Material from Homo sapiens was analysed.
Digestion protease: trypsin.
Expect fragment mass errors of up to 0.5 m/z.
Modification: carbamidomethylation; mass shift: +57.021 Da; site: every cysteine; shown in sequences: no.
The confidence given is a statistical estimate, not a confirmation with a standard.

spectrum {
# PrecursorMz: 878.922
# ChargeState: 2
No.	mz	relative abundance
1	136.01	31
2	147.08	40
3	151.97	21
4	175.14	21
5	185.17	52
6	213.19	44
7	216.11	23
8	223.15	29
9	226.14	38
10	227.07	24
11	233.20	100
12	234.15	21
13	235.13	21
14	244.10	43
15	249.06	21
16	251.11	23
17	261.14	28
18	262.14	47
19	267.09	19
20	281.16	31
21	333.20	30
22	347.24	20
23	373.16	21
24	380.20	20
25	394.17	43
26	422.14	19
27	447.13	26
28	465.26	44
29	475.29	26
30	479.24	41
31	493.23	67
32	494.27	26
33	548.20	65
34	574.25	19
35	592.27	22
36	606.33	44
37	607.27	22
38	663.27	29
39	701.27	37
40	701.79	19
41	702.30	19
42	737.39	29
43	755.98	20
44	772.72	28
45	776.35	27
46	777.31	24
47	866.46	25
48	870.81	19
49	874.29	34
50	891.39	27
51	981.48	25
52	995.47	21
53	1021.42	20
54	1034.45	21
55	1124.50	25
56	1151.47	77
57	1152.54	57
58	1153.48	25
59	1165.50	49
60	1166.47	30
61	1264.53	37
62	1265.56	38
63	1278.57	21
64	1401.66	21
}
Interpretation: VIE(me)HIMEDLDTNADK
Estimated probability: 90%
Lower-ranked matches: n/a
Modified residues: methylation on E3; Elemental formula: C74H121N19O28S; Explained intensity: 48%; Backbone bonds with an ion: 13 of 14; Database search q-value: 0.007; Observed mass: 1755.829 Da
Annotation:
147.08	y(1)
185.17	a(2)
213.19	b(2)
244.10	y(2)-18
262.14	y(2)
333.20	y(3)
447.13	y(4)
465.26	a(4)
475.29	b(4)-18
493.23	b(4)
494.27	b(4) 13C
548.20	y(5)
606.33	b(5)
607.27	b(5) 13C
663.27	y(6)
701.27	y(12)^2+
737.39	b(6)
776.35	y(7)
866.46	b(7)
891.39	y(8)
981.48	b(8)
1151.47	y(10)
1152.54	y(10) 13C
1264.53	y(11)
1401.66	y(12)